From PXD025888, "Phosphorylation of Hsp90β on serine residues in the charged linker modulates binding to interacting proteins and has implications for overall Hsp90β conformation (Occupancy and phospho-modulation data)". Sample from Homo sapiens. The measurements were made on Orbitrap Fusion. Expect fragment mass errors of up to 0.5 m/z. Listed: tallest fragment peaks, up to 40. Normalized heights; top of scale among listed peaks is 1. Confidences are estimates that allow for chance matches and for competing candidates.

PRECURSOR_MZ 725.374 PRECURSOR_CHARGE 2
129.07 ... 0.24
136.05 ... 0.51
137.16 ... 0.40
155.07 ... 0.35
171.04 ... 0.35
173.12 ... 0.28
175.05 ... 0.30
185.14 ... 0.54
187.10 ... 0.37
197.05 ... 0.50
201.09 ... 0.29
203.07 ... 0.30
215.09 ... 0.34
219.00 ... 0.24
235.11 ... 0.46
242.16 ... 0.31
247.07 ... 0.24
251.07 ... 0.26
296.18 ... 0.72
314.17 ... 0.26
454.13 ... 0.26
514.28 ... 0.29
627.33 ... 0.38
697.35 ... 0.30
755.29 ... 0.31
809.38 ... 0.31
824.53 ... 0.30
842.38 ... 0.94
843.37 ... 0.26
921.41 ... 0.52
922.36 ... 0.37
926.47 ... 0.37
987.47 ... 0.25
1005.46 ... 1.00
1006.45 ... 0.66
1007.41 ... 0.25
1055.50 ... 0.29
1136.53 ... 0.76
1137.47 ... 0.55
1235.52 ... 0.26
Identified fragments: 136.05 is imm. Y, 185.14 is y1, 187.10 is a2, 197.05 is b2-H2O, 215.09 is b2, 296.18 is b3-H2O, 314.17 is b3, 514.28 is y5, 627.33 is y6, 755.29 is y7, 842.38 is y8, 843.37 is y8 iso1, 987.47 is y9-H2O, 1005.46 is y9, 1006.45 is y9 iso1, 1136.53 is y10, 1137.47 is y10 iso1, 1235.52 is y11
Best match: LTVMYSQINGASR(+10.01) (confident, 99%)
Modified residues: a heavy SILAC label on R13 | Taxon: Homo sapiens